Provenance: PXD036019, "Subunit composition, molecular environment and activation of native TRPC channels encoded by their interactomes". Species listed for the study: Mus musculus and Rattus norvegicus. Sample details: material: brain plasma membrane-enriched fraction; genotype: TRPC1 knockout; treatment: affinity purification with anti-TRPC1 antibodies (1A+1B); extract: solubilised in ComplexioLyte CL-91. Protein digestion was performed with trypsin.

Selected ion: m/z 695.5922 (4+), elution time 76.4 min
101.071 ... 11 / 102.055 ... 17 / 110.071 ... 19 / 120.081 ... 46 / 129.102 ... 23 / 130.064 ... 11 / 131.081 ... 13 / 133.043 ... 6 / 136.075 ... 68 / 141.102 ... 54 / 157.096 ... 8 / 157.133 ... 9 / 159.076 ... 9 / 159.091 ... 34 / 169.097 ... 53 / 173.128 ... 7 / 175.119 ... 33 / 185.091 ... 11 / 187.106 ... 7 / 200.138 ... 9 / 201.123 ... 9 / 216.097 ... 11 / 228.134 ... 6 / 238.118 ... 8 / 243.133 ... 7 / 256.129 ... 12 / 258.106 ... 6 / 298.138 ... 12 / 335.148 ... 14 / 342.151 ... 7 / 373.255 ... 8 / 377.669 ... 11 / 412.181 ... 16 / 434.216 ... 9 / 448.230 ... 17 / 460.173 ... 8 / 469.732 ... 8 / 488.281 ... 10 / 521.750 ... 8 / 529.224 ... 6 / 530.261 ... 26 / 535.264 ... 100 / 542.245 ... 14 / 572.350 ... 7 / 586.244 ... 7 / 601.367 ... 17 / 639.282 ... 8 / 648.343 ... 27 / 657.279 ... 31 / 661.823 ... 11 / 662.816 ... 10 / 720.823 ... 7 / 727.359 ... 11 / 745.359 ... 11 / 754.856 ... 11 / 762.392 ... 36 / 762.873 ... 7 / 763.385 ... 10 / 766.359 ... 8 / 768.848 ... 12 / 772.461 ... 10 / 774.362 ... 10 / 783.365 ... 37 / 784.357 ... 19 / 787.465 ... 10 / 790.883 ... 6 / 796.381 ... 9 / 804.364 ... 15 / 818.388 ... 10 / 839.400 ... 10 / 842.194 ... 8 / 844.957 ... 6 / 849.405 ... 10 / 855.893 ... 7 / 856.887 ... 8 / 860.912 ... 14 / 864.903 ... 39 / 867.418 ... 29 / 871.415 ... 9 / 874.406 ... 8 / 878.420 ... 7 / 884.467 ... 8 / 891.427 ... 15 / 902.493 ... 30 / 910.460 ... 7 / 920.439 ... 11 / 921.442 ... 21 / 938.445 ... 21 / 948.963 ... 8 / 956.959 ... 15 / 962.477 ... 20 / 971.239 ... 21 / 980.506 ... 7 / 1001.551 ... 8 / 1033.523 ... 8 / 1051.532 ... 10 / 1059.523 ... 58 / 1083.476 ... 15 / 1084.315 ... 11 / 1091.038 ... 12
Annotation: nothing assigned
Rank 1: unassigned